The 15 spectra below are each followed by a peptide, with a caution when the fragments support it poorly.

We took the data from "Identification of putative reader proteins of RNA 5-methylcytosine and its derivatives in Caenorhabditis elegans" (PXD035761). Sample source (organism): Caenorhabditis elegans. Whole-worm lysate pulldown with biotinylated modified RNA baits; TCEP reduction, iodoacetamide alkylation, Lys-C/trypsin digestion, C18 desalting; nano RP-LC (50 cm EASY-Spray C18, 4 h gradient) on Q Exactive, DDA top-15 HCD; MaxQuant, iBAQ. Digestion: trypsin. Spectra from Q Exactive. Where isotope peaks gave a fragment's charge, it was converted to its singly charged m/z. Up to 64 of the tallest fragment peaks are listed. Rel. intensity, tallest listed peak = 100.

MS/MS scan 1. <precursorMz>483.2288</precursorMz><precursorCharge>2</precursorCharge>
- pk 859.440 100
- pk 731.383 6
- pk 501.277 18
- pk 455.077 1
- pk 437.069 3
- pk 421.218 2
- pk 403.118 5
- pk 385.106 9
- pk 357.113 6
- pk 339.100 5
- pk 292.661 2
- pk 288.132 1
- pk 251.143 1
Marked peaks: no assignments
Proposed sequence: no confident match

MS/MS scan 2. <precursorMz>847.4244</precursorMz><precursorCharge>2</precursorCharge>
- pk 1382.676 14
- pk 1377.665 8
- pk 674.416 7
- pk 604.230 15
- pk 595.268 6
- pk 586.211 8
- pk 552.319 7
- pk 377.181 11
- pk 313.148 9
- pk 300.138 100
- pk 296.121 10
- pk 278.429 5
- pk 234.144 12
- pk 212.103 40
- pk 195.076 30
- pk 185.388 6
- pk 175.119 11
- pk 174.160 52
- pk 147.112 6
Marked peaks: no assignments
Proposed sequence: unidentified

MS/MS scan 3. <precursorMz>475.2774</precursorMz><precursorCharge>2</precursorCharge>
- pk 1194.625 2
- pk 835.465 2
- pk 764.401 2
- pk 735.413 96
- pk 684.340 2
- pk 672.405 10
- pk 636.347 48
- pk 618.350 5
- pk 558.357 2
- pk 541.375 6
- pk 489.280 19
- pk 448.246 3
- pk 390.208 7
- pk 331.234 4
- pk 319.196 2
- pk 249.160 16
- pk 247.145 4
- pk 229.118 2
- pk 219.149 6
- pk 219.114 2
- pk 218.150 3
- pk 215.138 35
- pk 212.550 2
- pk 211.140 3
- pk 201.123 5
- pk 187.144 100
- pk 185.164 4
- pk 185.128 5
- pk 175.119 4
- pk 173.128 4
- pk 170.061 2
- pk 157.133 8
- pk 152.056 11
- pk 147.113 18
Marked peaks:
mz,ion
175.119,y(1)
187.144,a(2)
215.138,b(2)
219.149,internal-VF-CO
247.145,internal-VF
390.208,y(3)
489.280,y(4)
636.347,y(5)
735.413,y(6)
Proposed sequence: TIVFVSQR 85% / something else 15%
Calculated monoisotopic mass: 948.5393 Da
Precursor error: +1.0 ppm
Matched intensity: 72%
From protein: ATP-dependent RNA helicase glh-2 (glh-2, Q966L9)
Location: 820-827

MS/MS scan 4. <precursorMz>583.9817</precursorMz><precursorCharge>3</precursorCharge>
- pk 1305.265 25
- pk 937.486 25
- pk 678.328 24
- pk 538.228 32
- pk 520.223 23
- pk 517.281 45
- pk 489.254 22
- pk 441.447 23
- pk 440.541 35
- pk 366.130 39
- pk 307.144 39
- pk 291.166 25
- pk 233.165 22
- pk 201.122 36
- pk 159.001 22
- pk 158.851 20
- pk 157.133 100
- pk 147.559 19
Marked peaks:
mz,ion
201.122,b(2)
307.144,y(2)
517.281,y(10)++
Proposed sequence: VTSSWRSAASIILAC[+57.0215]K 50% / something else 50%

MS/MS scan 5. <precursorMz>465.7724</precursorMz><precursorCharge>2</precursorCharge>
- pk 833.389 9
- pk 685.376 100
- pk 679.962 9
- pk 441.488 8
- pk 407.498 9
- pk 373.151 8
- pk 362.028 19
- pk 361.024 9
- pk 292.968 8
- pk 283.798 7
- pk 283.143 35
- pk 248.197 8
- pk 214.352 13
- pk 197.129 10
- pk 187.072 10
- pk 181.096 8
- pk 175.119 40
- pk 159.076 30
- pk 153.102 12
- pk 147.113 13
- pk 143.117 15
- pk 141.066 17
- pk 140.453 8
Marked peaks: no assignments
Proposed sequence: no reliable match

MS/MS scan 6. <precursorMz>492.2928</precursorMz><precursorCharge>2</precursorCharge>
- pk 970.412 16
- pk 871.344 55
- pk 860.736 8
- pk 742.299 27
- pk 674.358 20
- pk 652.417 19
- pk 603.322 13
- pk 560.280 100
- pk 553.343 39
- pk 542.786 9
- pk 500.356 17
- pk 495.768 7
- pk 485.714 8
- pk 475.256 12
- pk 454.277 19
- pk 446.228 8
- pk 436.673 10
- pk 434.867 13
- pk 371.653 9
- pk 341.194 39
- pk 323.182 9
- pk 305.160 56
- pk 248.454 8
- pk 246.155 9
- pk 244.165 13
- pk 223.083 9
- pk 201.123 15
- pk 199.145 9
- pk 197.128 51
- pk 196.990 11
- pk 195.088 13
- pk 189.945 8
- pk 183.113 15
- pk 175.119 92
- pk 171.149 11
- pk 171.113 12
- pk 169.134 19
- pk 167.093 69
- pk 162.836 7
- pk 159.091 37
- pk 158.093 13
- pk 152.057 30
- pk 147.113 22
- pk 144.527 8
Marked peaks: no assignments
Proposed sequence: unknown

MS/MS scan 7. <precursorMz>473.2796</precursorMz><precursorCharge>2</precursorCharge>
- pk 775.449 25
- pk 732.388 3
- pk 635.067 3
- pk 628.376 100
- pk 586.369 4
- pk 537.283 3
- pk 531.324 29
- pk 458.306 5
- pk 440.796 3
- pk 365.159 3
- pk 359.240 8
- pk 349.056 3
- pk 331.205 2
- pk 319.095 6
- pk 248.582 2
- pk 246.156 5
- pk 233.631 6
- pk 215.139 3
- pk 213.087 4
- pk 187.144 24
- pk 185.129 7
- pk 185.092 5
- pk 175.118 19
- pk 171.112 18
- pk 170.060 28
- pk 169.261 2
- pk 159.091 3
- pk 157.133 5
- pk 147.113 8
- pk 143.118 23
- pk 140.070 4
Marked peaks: no assignments
Proposed sequence: no confident match

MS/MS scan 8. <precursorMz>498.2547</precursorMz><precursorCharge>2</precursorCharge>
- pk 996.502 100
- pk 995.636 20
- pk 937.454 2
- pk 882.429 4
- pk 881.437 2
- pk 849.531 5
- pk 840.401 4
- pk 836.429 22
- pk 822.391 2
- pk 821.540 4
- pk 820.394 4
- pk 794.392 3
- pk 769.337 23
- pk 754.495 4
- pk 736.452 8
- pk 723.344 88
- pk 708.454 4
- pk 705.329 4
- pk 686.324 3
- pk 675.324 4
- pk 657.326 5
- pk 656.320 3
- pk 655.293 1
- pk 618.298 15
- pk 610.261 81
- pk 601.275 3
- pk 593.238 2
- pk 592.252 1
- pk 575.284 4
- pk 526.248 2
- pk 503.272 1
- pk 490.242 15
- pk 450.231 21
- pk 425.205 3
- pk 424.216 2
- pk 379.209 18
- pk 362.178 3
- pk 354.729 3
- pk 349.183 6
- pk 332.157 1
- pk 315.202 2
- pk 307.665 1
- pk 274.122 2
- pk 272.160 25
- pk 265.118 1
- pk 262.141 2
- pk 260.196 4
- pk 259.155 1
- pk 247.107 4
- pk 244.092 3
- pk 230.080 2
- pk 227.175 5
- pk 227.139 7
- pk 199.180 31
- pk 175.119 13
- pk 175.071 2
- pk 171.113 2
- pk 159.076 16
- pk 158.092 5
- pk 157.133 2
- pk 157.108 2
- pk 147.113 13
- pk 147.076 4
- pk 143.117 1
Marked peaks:
mz,ion
147.113,y(1)
199.180,a(2)
227.175,b(2)
262.141,y(2)
425.205,y(3)
526.248,y(4)
655.293,y(5)
769.337,y(6)
882.429,y(7)
Proposed sequence: LINETYDK 90%
Calculated monoisotopic mass: 994.4971 Da
Precursor error: -2.3 ppm
Matched intensity: 13%
From protein: Centromere/kinetochore protein zw10 homolog (czw-1, Q19642)
Location: 399-406
Probably mixed in: SAILC[+57.0215]TSSR [z=2] - b(2) 159.076, y(1) 175.119, b(3) 272.160, y(3) 349.183, y(4) 450.231, y(5) 610.261, y(6) 723.344, y(7) 836.429

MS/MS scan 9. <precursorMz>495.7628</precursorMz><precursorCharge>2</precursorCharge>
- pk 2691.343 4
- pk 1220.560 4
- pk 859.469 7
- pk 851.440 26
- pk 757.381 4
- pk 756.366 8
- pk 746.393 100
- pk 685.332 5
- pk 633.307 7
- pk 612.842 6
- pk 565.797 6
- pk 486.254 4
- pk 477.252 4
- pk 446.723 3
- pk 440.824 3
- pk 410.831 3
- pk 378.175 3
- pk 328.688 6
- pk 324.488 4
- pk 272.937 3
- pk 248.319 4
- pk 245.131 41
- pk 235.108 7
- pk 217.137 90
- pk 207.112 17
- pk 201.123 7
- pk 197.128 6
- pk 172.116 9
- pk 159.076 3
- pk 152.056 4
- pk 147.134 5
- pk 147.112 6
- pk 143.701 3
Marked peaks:
mz,ion
147.112,y(1)
217.137,a(2)
245.131,b(2)
486.254,y(4)-H2O
633.307,y(5)
746.393,y(6)
859.469,y(7)
Proposed sequence: MIIEELDK 80% / something else 20%

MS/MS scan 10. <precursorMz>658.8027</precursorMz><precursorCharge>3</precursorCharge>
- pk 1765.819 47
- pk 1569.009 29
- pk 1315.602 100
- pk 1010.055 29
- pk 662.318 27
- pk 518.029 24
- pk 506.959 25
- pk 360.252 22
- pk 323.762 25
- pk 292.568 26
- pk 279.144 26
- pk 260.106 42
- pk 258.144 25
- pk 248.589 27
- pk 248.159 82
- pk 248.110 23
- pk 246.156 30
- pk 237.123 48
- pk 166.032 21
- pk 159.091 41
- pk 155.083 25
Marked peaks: no assignments
Proposed sequence: no confident match

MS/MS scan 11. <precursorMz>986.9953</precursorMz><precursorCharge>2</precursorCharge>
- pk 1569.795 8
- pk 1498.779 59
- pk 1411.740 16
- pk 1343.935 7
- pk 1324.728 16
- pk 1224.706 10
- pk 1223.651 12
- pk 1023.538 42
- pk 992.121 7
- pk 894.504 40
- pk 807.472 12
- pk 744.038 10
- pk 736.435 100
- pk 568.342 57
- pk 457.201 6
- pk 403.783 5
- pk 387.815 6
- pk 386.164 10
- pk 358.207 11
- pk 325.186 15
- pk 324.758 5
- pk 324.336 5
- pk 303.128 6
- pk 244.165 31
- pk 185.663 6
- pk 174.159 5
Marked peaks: no assignments
Proposed sequence: unassigned

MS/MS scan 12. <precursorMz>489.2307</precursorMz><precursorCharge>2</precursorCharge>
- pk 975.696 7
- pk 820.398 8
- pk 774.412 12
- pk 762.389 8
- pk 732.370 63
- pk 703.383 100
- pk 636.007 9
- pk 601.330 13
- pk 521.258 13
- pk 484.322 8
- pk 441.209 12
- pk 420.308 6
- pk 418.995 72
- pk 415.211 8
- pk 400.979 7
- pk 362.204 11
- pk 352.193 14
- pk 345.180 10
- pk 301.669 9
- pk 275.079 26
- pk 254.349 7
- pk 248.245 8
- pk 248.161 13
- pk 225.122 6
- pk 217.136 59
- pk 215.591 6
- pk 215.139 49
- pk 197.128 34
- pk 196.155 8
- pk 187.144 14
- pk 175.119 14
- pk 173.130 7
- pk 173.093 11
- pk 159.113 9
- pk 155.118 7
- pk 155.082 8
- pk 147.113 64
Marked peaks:
mz,ion
147.113,y(1)
248.161,y(2)
275.079,b(2)
345.180,y(3)-NH3
352.193,y(6)++
362.204,y(3)
703.383,y(6)
Proposed sequence: NC[+57.0215]PMLNTK 55% / something else 45%

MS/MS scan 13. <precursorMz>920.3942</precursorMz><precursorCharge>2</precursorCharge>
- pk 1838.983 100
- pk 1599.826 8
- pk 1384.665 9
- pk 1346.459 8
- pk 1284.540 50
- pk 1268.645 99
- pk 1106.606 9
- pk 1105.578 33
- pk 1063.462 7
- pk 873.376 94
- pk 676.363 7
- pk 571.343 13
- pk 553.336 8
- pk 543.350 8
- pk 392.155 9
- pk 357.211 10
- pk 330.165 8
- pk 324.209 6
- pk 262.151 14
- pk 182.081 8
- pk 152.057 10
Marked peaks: no assignments
Proposed sequence: not identified

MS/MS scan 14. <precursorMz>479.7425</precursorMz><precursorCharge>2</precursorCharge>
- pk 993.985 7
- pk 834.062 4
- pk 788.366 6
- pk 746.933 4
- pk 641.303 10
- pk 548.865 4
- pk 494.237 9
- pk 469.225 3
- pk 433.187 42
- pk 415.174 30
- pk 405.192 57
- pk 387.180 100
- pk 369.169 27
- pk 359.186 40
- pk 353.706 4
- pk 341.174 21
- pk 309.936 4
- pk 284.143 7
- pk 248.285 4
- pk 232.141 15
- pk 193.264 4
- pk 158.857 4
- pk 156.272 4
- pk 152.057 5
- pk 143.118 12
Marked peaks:
mz,ion
143.118,a(2)
232.141,y(2)
494.237,y(4)
641.303,y(5)
788.366,y(6)
Proposed sequence: GLFFFDGR 85% / something else 15%
Calculated monoisotopic mass: 957.4709 Da
Precursor error: -0.4 ppm
Matched intensity: 12%
From protein: Activating signal cointegrator 1 complex subunit 3 (CELE_Y54E2A.4, Q9XWI1)
Location: 504-511

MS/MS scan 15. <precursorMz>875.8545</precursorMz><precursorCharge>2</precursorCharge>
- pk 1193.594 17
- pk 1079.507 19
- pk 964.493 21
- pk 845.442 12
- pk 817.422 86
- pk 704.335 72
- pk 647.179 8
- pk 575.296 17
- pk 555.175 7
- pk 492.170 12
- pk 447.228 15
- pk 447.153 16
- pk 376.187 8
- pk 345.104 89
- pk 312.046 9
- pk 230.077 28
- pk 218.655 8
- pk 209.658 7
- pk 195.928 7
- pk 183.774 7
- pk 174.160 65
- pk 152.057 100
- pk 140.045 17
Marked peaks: no assignments
Proposed sequence: no peptide assigned